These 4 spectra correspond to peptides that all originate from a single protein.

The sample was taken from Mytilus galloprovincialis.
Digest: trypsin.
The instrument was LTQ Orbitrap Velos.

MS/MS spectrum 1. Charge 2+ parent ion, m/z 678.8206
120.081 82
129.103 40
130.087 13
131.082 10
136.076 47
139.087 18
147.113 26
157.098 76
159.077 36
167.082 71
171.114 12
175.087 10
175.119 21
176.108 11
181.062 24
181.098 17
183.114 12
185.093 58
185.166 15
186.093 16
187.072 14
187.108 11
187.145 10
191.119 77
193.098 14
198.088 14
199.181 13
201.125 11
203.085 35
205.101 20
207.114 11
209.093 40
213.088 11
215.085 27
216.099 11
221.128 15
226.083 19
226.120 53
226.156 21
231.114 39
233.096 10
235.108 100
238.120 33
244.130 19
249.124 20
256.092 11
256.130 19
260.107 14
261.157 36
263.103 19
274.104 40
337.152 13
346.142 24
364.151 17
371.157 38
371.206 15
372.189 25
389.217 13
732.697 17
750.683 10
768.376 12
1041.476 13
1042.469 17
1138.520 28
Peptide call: AFPSADFTMQNK
Posterior probability: 0.99
Assigned peaks: 120.081 immonium F, 129.103 y(1)-H2O, 130.087 y(1)-NH3, 147.113 y(1), 191.119 a(2), 238.120 int. PSA-H2O, 244.130 y(2)-NH3, 256.092 int. SAD-H2O, 256.130 int. PSA, 261.157 y(2), 274.104 int. SAD, 346.142 int. DFT-H2O, 364.151 int. DFT, 371.157 int. PSAD, 371.206 y(3)-H2O, 372.189 y(3)-NH3, 389.217 y(3), 768.376 y(6), 1041.476 y(9), 1138.520 y(10)

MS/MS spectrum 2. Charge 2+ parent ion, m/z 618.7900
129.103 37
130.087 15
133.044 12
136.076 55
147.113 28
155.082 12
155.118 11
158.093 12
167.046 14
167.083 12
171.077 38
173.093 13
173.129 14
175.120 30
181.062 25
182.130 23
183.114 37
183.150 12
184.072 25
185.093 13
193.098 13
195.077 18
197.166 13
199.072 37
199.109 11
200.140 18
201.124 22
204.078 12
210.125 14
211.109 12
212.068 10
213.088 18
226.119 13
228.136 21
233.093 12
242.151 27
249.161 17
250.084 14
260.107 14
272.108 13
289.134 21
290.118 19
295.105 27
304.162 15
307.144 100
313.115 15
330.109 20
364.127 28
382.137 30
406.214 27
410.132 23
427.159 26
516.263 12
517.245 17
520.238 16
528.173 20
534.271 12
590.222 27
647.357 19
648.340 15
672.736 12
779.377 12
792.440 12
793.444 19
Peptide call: [-17.0265]-QSNNYLQVC[+57.0215]K
Posterior probability: 0.99
Assigned peaks: 129.103 y(1)-H2O, 130.087 y(1)-NH3, 133.044 immonium C(cam), 136.076 immonium Y, 147.113 y(1), 171.077 a(2), 181.062 b(2)-H2O, 199.072 b(2), 289.134 y(2)-H2O, 290.118 y(2)-NH3, 295.105 b(3)-H2O, 307.144 y(2), 313.115 b(3), 406.214 y(3), 410.132 b(4)-NH3, 427.159 b(4), 516.263 y(4)-H2O, 517.245 y(4)-NH3, 534.271 y(4), 590.222 b(5), 647.357 y(5)

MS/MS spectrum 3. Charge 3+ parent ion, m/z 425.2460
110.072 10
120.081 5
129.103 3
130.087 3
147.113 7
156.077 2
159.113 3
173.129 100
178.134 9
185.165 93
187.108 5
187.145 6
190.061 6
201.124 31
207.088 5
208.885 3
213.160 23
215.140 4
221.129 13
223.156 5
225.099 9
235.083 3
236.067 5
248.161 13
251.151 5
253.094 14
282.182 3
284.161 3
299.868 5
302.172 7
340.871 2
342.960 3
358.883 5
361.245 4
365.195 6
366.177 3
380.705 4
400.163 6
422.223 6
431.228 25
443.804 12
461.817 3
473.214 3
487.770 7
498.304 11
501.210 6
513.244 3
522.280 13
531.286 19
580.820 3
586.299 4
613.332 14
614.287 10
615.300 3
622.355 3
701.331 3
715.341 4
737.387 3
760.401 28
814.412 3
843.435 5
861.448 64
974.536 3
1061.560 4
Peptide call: LVSLTFDHITK
Posterior probability: 0.99
Assigned peaks: 110.072 immonium H, 120.081 immonium F, 129.103 y(1)-H2O, 130.087 y(1)-NH3, 147.113 y(1), 159.113 int. VS-CO, 173.129 int. SL-CO, 185.165 a(2), 187.108 int. VS, 187.145 int. LT-CO, 201.124 int. SL, 213.160 b(2), 215.140 int. LT, 223.156 int. HI-CO, 225.099 int. DH-CO, 248.161 y(2), 251.151 int. HI, 253.094 int. DH, 282.182 b(3)-H2O, 284.161 int. SLT-H2O, 302.172 int. SLT, 361.245 y(3), 366.177 int. DHI, 380.705 y(6)++, 400.163 int. FDH, 422.223 y(7)-H2O++, 431.228 y(7)++, 487.770 y(8)++, 498.304 y(4), 501.210 int. TFDH, 513.244 int. FDHI, 522.280 y(9)-H2O++, 531.286 y(9)++, 580.820 y(10)++, 613.332 y(5), 760.401 y(6), 843.435 y(7)-H2O, 861.448 y(7), 974.536 y(8), 1061.560 y(9)

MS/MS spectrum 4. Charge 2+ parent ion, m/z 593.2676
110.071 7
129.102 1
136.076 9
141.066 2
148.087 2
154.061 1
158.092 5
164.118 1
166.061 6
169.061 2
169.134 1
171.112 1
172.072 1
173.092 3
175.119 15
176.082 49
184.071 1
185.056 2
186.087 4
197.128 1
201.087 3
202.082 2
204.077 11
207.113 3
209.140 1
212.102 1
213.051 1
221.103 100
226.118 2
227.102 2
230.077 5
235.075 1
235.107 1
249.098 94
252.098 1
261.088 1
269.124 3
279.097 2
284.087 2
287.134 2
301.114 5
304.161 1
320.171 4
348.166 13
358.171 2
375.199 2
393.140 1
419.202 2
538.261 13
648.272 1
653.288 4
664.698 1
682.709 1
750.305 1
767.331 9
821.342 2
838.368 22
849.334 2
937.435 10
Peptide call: [-17.0265]-QHVANDYAER
Posterior probability: 0.99
Assigned peaks: 110.071 immonium H, 136.076 immonium Y, 158.092 y(1)-NH3, 171.112 int. VA, 173.092 int. AE-CO, 175.119 y(1), 186.087 int. AN, 201.087 int. AE, 202.082 int. ND-CO, 207.113 int. YA-CO, 221.103 a(2), 230.077 int. ND, 235.107 int. YA, 249.098 b(2), 279.097 int. DY, 287.134 y(2)-NH3, 301.114 int. AND, 304.161 y(2), 320.171 a(3), 348.166 b(3), 358.171 y(3)-NH3, 375.199 y(3), 393.140 int. NDY, 419.202 b(4), 538.261 y(4), 648.272 b(6), 653.288 y(5), 750.305 y(6)-NH3, 767.331 y(6), 821.342 y(7)-NH3, 838.368 y(7), 937.435 y(8)

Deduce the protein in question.
Lysosomal alpha-mannosidase (MGAL_10B083289, A0A8B6HS12).

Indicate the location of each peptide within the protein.
QSNNYLQVCK (67-76), QHVANDYAER (116-125), AFPSADFTMQNK (268-279), LVSLTFDHITK (280-290).

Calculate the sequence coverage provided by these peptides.
The sequence coverage is 43 of 705 residues, equal to 6%.